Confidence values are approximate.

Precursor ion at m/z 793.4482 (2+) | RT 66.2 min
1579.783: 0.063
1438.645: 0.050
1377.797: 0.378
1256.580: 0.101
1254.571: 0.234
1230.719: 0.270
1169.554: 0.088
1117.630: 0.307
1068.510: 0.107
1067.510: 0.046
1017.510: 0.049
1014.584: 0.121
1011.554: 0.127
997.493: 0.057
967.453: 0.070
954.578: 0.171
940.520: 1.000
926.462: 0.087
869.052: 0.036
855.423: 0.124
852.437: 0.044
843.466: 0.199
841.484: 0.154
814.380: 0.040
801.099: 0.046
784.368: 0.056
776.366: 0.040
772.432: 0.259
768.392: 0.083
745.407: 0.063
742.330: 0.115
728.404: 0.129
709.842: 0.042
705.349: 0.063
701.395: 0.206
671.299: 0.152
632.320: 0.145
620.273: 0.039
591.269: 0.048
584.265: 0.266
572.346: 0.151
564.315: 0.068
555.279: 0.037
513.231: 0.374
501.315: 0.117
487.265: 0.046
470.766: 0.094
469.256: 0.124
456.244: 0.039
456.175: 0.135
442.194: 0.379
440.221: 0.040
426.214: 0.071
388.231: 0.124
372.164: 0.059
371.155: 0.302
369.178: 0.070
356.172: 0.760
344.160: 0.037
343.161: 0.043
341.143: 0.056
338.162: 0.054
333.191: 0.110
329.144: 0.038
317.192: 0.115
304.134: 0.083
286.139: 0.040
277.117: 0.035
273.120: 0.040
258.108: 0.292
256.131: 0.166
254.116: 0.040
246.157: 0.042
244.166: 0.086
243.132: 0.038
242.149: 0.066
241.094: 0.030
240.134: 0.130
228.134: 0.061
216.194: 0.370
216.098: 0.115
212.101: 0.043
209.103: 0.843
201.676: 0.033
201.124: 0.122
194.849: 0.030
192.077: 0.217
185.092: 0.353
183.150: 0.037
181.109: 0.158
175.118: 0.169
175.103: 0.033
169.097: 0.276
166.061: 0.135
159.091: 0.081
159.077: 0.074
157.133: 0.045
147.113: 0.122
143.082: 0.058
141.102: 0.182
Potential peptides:
1) AHFLYILRPSQQL, 0.99
Mods: none; Chemical formula: C75H116N20O18; Calculated monoisotopic mass: 1584.8776 Da; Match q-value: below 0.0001; Taxon: Bos taurus; Neutral mass: 1584.882 Da
Assignments: y6 at 728.404, y7 at 841.484, y8 at 954.578, y9 at 1117.630, y10 at 1230.719, y11 at 1377.797, b2 at 209.103, b3 at 356.172, b4 at 469.256, b5 at 632.320, b6 at 745.407, b8 at 1014.584, y2-18 at 242.149, y2-17 at 243.132, y5-17 at 555.279, b3-18 at 338.162, a2 at 181.109

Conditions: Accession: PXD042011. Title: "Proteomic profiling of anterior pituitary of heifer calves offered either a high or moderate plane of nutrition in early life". Sample: Bos taurus. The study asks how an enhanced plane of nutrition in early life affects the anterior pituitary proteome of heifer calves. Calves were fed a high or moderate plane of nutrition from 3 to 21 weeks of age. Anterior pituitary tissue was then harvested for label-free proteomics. Digestion was done with trypsin. Spectra were recorded on Q Exactive HF using HCD fragmentation.